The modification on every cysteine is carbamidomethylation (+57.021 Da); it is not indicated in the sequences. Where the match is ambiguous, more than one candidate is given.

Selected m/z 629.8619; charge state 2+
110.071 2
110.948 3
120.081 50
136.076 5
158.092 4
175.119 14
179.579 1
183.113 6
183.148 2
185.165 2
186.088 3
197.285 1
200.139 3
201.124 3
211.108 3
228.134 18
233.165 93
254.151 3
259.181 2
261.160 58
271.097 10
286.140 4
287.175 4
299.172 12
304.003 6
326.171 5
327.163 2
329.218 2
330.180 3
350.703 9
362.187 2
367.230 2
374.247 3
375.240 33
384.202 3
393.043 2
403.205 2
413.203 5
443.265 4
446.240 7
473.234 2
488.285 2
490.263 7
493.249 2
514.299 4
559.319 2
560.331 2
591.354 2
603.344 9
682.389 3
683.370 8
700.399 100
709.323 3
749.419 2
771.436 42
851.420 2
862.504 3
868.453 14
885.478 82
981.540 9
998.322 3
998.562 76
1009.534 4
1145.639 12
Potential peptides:
#1 IFLNAPLDSIR (99%)
Mods: none
Formula: C58H95N15O16
Calculated mass: 1257.7081 Da
Error: +0.9 ppm
Explained intensity: 88%
Protein match: Molybdopterin molybdenumtransferase (moeA_1, A0AAI8QH33)
Neutral mass: 1257.709 Da
Order not shown by the fragments: S9-I10
Peaks accounted for:
* 120.081 = imm(F)
* 158.092 = y1-NH3+
* 175.119 = y1+
* 183.113 = int. SI-H2O
* 186.088 = int. NA
* 200.139 = int. LN-CO
* 201.124 = int. SI
* 228.134 = int. LN
* 233.165 = a2+
* 261.160 = b2+
* 299.172 = int. LNA
* 326.171 = int. PLD
* 350.703 = y6++
* 374.247 = b3+
* 375.240 = y3+
* 413.203 = int. PLDS
* 446.240 = int. FLNA
* 473.234 = y4-NH3+
* 488.285 = b4+
* 490.263 = y4+
* 559.319 = b5+
* 603.344 = y5+
* 682.389 = y6-H2O+
* 683.370 = y6-NH3+
* 700.399 = y6+
* 771.436 = y7+
* 868.453 = y8-NH3+
* 885.478 = y8+
* 981.540 = y9-NH3+
* 998.562 = y9+
* 1145.639 = y10+

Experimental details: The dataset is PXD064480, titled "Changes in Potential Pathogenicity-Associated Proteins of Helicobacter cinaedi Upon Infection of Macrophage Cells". This one is from Helicobacter cinaedi CCUG 18818 = ATCC BAA-847. Bacterial cells lysed in SDS/urea, reduced with DTT, alkylated with iodoacetamide, trypsin digested, StageTip desalted; nanoLC on 50 cm C18 column, Q Exactive HF-X DDA top-15 HCD; Mascot and X! Tandem search. Sample conditions: strain: ATCC BAA-847. The sample was digested using trypsin.